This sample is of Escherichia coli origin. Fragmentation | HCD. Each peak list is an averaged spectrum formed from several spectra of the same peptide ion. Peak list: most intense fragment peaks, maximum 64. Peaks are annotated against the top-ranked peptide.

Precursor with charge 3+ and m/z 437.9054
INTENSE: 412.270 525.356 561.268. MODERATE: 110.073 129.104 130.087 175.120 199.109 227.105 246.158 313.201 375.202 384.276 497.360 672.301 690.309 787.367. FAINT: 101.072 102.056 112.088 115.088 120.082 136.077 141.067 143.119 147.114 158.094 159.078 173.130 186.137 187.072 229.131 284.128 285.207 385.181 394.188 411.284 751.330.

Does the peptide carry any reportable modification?
The answer is yes: carbamidomethylation on the N-terminus.

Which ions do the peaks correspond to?
102.056 -> Imm-E; 112.088 -> Imm-R-NH3; 158.094 -> y1-NH3; 159.078 -> int. EG-CO; 175.120 -> y1; 186.137 -> a1; 187.072 -> int. EG; 199.109 -> int. PE-CO; 227.105 -> int. PE; 229.131 -> y2-NH3; 246.158 -> y2; 284.128 -> int. PEG; 285.207 -> a2; 313.201 -> b2; 375.202 -> y3; 384.276 -> a3; 385.181 -> y7-H2O++; 394.188 -> y7++; 412.270 -> b3; 497.360 -> a4; 525.356 -> b4; 561.268 -> y5; 672.301 -> y6-H2O; 690.309 -> y6; 787.367 -> y7

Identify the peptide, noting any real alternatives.
(+57.02)-RVVLPEGEEAR (99%)

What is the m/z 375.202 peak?
Ion: y3. m/z: 375.202. Corresponds to the last 3 residues (EAR), charge 1+.

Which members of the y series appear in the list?
y1, y2, y3, y5, y6 and y7.

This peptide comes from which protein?
NADP-dependent malic enzyme (maeB, P76558), residues 444 to 454.

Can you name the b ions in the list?
b2, b3 and b4.